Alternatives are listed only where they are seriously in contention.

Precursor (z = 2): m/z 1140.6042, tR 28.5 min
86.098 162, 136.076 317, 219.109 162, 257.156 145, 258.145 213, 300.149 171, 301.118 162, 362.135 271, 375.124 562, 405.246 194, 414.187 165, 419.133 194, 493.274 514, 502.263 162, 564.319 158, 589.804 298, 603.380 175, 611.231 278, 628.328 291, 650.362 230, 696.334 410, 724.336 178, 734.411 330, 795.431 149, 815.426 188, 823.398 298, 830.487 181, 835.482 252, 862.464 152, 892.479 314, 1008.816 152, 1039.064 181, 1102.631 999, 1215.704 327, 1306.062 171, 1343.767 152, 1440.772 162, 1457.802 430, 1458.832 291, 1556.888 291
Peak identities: {"y4": 493.274, "y5": 564.319, "y7": 734.411, "y8": 835.482, "y9": 892.479, "y11": 1102.631, "y12": 1215.704, "y13": 1343.767, "y15": 1457.802, "y16": 1556.888, "b6": 611.231, "b7": 724.336, "b8": 823.398, "y2-18": 257.156, "y2-17": 258.145, "y15-17": 1440.772, "a7": 696.334, "int(AF)": 219.109, "int(GGEG)": 301.118, "imm L/I": 86.098, "imm Y": 136.076}
Peptide call: FYGGEGIVGGQLPIGTGLAFAQK
Assignment confidence: confident, 99%
Next best: none
Theoretical neutral mass: 2279.1950 Da | Error: -0.5 ppm | Residues whose order the peaks leave open: F1-G6, P13-I14, G17-L18, F20-K23

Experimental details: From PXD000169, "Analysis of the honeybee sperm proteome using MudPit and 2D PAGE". Sample source (organism): Apis mellifera. Recorded for this sample: material: sperm; time: adult male, 2-3 weeks after emergence; method: MudPIT, strong cation exchange then C18, Agilent QTOF. Enzymatic digestion was performed using trypsin.